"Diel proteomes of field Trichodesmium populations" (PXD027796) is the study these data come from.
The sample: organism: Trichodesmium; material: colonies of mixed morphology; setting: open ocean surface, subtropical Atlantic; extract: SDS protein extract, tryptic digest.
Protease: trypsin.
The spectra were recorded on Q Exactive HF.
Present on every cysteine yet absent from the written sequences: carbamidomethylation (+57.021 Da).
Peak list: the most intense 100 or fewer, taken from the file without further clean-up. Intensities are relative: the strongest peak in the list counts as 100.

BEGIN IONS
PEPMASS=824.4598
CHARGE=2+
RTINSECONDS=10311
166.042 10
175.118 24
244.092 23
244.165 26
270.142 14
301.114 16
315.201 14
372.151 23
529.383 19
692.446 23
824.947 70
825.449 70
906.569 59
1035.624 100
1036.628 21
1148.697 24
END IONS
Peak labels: y_1 +R 175.118, y_4 +KIL 529.383, y_5 +Y 692.446, y_7 +TI 906.569, y_8 +E 1035.624, y_9 +I 1148.697, b_5 372.151, internal DQ 244.092, internal GDQ 301.114, y_8 M+1 1036.628
Proposed peptide: AGAGDQIETIYKILR
Posterior probability: 99%
Alternatives: none in contention
PTMs: none | Molecular formula: C73H122N20O23 | Mass error: +3.6 ppm | Intensity explained: 62% | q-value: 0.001 | Precursor neutral mass: 1646.905 Da | Order not shown by the fragments: A1-D5, T9-I10, K12-L14